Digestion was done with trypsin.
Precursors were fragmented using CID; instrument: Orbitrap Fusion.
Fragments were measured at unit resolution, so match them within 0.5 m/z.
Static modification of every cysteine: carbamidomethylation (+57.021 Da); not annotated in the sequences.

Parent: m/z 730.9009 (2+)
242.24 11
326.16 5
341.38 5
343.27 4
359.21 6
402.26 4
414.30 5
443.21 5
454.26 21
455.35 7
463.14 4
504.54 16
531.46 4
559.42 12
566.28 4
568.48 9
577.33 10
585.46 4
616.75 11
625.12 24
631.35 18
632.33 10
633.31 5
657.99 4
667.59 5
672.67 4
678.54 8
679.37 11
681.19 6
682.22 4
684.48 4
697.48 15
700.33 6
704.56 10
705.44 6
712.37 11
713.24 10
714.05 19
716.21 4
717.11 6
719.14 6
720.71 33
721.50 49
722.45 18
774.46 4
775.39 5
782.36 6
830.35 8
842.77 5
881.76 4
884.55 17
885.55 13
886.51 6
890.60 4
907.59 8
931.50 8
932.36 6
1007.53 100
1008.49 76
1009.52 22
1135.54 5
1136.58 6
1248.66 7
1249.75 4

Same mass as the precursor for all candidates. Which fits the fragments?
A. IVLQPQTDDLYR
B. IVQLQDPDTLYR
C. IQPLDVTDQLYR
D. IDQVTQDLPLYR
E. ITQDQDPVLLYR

Final answer: A, IVLQPQTDDLYR.

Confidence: almost certain
Ion assignments: 566.28 is y4+ | 681.19 is y5+ | 782.36 is y6+ | 1007.53 is y8+ | 504.54 is y8++ | 1135.54 is y9+ | 568.48 is y9++ | 1248.66 is y10+ | 625.12 is y10++ | 326.16 is b3+ | 454.26 is b4+ | 679.37 is b6+ | 559.42 is y9-H2O++ | 721.50 is p-H2O++ | 455.35 is b4+ 13C | 1008.49 is y8+ 13C | 1249.75 is y10+ 13C